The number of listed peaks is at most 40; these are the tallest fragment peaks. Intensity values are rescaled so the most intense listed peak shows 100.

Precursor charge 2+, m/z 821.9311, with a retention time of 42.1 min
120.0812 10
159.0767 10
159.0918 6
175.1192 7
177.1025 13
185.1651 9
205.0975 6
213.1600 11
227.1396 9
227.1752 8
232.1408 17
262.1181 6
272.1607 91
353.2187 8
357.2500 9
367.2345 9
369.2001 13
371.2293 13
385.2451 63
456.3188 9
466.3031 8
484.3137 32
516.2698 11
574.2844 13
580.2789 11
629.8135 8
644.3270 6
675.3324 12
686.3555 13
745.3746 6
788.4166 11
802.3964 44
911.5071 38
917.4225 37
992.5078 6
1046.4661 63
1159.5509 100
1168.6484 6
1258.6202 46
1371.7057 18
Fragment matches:
imm. F 120.0812
b2 159.0767
y1 175.1192
int(LV-CO) 185.1651
int(LV) 213.1600
int(IL) 227.1752
y2 232.1408
b3 272.1607
a4 357.2500
b4-H2O 367.2345
y3 369.2001
b4 385.2451
a5 456.3188
b5-H2O 466.3031
b5 484.3137
y4 516.2698
y10++ 580.2789
y11++ 629.8135
y5 644.3270
y12++ 686.3555
y6 745.3746
y7 802.3964
y8 917.4225
y9 1046.4661
y10 1159.5509
y11 1258.6202
y12 1371.7057
Assignment: SAILVLEDGTQFHGR (prob. 0.99)
PTMs: none
Formula: C72H115N21O23
Monoisotopic mass: 1641.8475 Da
Error: +0.1 ppm
Backbone bonds with an ion: 13 of 14
From protein: Carbamoyl phosphate synthase small chain (carA, Q7N8W2)
Protein positions: 4-18
Precursor neutral mass: 1641.848 Da
Order not fixed by the main ion series: S1-A2

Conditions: This sample is of Photorhabdus laumondii origin. Proteolysis: trypsin. Mass spectrometer: Q Exactive.